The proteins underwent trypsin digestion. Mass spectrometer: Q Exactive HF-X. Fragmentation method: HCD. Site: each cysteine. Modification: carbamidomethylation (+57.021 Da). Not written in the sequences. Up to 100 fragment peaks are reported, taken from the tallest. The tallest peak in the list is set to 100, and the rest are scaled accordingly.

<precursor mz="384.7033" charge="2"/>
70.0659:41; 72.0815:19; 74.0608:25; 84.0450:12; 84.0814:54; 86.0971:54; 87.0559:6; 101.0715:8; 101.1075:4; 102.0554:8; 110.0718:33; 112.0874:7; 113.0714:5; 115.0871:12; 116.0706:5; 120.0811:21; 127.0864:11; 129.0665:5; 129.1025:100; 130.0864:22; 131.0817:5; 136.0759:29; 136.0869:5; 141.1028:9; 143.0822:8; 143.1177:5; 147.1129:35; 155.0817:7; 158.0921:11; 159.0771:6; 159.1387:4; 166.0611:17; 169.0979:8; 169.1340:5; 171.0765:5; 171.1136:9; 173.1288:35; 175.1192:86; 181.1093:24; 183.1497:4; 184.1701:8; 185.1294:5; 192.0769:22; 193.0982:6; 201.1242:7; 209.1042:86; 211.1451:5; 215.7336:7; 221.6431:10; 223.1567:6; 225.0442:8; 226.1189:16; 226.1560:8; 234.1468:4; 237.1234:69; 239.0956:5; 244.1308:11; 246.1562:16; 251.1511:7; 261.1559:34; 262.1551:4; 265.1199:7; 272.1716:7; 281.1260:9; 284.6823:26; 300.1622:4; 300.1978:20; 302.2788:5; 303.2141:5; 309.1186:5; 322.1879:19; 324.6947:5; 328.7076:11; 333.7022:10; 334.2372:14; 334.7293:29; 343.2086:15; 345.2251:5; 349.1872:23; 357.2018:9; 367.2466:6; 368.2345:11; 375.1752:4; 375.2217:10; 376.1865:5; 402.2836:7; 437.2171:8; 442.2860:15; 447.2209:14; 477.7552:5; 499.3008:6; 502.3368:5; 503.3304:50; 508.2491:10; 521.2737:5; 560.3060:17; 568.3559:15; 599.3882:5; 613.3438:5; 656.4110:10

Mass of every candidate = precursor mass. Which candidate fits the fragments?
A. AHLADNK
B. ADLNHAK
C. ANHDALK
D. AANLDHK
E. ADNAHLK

AHLADNK, listed as A.

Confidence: 0.99
Interpreted peaks: 84.0814 Imm-K-NH3 | 86.0971 Imm-L/I | 87.0559 Imm-N | 101.1075 Imm-K | 110.0718 Imm-H | 129.1025 y1-H2O | 130.0864 y1-NH3 | 147.1129 y1 | 181.1093 a2 | 209.1042 b2 | 244.1308 y2-NH3 | 261.1559 y2 | 322.1879 b3 | 349.1872 y6++ | 376.1865 y3 | 437.2171 internal HLAD | 447.2209 y4 | 508.2491 b5 | 560.3060 y5